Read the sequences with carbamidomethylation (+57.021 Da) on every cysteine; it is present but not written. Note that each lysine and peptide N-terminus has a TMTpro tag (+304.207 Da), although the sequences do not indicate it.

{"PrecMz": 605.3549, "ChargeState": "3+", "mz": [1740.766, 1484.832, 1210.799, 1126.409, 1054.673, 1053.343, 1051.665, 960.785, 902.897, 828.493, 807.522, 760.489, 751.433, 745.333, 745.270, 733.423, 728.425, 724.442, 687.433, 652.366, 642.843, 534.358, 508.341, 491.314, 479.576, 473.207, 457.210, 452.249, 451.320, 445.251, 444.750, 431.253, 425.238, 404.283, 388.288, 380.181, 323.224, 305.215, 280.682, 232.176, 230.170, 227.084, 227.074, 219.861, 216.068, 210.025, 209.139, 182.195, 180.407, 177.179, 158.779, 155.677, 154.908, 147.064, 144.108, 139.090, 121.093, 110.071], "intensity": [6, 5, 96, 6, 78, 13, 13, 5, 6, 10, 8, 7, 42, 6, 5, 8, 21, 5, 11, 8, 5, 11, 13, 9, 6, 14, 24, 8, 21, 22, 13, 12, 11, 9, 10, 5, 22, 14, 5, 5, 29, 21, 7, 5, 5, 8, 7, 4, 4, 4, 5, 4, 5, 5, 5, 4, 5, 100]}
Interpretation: M[Oxidation]LSVHVVGYGK
P(correct): 0.99
Modified residues: oxidation on M1 | Formula: C70[13C]14H138N16[15N]4O21S | Error: +0.6 ppm | Bond coverage: 7 of 10 | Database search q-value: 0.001 | Species: Rattus norvegicus | Neutral mass: 1813.043 Da
Ions assigned: imm H at 110.071, whole tag at 305.215, b5++ at 444.750, y1+ at 451.320, b1+ at 452.249, y2-NH3+ at 491.314, y2+ at 508.341, b3+ at 652.366, b4-CH4SO+ at 687.433, y4+ at 728.425, b4-H2O+ at 733.423, b4+ at 751.433

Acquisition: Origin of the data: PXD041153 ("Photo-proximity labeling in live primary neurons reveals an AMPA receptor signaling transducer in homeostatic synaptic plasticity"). organism=Rattus norvegicus. Antibody-directed photo-proximity biotinylation in live neurons, streptavidin enrichment, digestion, TMT labelling and fractionation; nanoLC C18 120 min gradient on Orbitrap Exploris 480 with FAIMS (-50/-57/-64 V), positive DDA, HCD. Sample details: material: primary neurons. The protease used was trypsin. Instrument = Orbitrap Exploris 480. Fragment peaks have been charge-reduced to 1+ wherever their charge could be determined.